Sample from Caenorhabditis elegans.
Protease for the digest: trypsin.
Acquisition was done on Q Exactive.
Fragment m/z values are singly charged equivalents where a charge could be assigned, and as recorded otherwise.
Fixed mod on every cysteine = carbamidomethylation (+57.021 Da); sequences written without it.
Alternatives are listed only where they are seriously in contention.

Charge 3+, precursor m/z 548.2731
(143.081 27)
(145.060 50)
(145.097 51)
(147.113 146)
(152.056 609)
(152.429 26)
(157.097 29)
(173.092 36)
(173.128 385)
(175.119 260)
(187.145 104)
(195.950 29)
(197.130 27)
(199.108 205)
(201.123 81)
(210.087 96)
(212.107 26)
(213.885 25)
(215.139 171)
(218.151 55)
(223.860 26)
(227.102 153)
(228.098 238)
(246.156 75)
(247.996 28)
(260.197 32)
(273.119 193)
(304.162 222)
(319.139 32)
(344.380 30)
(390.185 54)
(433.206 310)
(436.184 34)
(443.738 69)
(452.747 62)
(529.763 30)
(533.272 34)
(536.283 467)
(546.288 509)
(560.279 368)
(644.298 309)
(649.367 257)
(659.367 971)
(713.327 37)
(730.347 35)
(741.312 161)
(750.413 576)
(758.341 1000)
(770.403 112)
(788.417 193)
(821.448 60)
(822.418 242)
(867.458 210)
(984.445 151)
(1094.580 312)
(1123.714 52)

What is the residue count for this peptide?
The peptide is 14 residues long.

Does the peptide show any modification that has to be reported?
Modifications to report: none.

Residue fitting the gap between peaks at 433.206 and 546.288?
The gap comes to 113.082. The residue that fits is leucine or isoleucine (L/I), residue mass 113.084.

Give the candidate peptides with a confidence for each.
SIRDGDNPELLEER, probability 99%

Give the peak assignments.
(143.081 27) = none
(145.060 50) = none
(145.097 51) = none
(147.113 146) = none
(152.056 609) = none
(152.429 26) = none
(157.097 29) = none
(173.092 36) = none
(173.128 385) = a(2)
(175.119 260) = y(1)
(187.145 104) = none
(195.950 29) = none
(197.130 27) = none
(199.108 205) = int. PE-CO
(201.123 81) = b(2)
(210.087 96) = none
(212.107 26) = none
(213.885 25) = none
(215.139 171) = none
(218.151 55) = none
(223.860 26) = none
(227.102 153) = int. PE
(228.098 238) = none
(246.156 75) = none
(247.996 28) = none
(260.197 32) = none
(273.119 193) = none
(304.162 222) = y(2)
(319.139 32) = none
(344.380 30) = none
(390.185 54) = none
(433.206 310) = y(3)
(436.184 34) = none
(443.738 69) = none
(452.747 62) = none
(529.763 30) = none
(533.272 34) = none
(536.283 467) = none
(546.288 509) = y(4)
(560.279 368) = none
(644.298 309) = b(6)
(649.367 257) = none
(659.367 971) = y(5)
(713.327 37) = y(12)-NH3 2+
(730.347 35) = a(7)
(741.312 161) = b(7)-NH3
(750.413 576) = none
(758.341 1000) = b(7)
(770.403 112) = y(6)-H2O
(788.417 193) = y(6)
(821.448 60) = none
(822.418 242) = none
(867.458 210) = y(7)-H2O
(984.445 151) = b(9)
(1094.580 312) = none
(1123.714 52) = none

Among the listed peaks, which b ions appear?
b2, b6, b7 and b9.

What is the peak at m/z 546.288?
m/z 546.288 is due to y(4), that is, the last 4 residues (LEER), charge 1+.